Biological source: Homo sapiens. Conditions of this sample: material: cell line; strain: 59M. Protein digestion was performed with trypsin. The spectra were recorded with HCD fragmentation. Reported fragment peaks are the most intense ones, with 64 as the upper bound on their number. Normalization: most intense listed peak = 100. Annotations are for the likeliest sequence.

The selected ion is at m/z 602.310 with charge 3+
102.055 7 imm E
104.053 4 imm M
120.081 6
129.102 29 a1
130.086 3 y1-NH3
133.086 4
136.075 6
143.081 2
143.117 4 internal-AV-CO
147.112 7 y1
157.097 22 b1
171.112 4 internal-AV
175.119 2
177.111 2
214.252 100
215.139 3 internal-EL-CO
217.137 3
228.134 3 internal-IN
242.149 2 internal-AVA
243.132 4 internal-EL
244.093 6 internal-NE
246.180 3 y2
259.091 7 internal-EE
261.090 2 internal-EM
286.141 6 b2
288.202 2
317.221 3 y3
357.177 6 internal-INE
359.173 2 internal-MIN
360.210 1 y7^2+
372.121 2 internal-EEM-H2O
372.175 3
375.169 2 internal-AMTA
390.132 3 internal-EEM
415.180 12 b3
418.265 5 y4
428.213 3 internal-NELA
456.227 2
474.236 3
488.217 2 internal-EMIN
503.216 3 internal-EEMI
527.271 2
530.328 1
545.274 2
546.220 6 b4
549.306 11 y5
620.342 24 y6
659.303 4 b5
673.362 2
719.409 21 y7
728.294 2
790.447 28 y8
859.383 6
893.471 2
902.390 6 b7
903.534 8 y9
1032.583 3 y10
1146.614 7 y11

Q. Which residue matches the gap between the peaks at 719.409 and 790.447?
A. For a gap of 71.038, the match is alanine (A), with residue mass 71.037.

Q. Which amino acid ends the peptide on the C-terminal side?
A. It is lysine (K).

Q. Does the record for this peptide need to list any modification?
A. Modified: yes (carbamylation on the N-terminus).

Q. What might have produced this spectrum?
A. (carb)-LEEMINELAVAMTAVK (0.99)

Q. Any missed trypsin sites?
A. None.

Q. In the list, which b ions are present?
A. b1, b2, b3, b4, b5 and b7.